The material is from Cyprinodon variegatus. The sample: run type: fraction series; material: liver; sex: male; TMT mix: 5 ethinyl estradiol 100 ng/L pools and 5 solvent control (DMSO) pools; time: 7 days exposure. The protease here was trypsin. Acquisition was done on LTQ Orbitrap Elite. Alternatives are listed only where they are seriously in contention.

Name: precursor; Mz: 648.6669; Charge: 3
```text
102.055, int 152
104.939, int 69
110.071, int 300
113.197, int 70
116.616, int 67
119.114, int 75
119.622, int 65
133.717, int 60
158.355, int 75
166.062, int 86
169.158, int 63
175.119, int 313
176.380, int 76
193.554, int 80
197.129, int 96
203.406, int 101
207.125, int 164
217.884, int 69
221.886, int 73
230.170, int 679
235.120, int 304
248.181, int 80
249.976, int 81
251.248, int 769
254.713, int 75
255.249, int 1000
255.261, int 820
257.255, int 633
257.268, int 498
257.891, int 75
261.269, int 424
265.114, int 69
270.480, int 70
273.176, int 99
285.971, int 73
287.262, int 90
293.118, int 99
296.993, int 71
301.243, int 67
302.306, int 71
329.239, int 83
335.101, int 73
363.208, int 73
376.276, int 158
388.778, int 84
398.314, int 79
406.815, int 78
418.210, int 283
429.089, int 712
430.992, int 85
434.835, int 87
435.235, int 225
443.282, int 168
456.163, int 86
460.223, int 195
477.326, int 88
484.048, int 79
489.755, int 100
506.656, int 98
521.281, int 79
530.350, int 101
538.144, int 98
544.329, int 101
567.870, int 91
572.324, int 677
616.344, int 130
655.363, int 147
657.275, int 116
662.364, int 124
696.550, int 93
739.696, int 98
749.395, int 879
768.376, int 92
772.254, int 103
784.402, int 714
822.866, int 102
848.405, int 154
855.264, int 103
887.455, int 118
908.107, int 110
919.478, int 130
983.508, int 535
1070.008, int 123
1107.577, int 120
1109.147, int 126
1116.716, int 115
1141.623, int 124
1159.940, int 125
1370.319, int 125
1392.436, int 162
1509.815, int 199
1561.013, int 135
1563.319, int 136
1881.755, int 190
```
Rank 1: [TMT6plex]-VNEM[Oxidation]EIPHSNLPYR (0.99)
Modifications: a TMT 6/10/11-plex tag on the N-terminus and oxidation on M4; Calculated monoisotopic mass: 1942.9774 Da; Mass error: +0.8 ppm; Explained intensity: 32%; Bonds covered: 9 of 13; From protein: Vitellogenin I (Q9DFZ2); Protein positions: 49-62; Organism: Cyprinodon variegatus; Measured neutral mass: 1942.979 Da; Order not fixed by the main ion series: M4-E5, P7-H8, N10-L11, P12-Y13
Peak labels:
| m/z | ion |
|---|---|
| 102.06 | imm. E |
| 110.07 | imm. H |
| 175.12 | y1 |
| 230.17 | tag ion |
| 301.24 | a1 |
| 329.24 | b1 |
| 418.21 | y3-NH3 |
| 435.24 | y3 |
| 443.28 | b2 |
| 544.33 | a3 |
| 572.32 | b3 |
| 655.36 | b4-CH4SO |
| 662.36 | y5 |
| 749.40 | y6 |
| 784.40 | b5-CH4SO |
| 848.41 | b5 |
| 983.51 | y8 |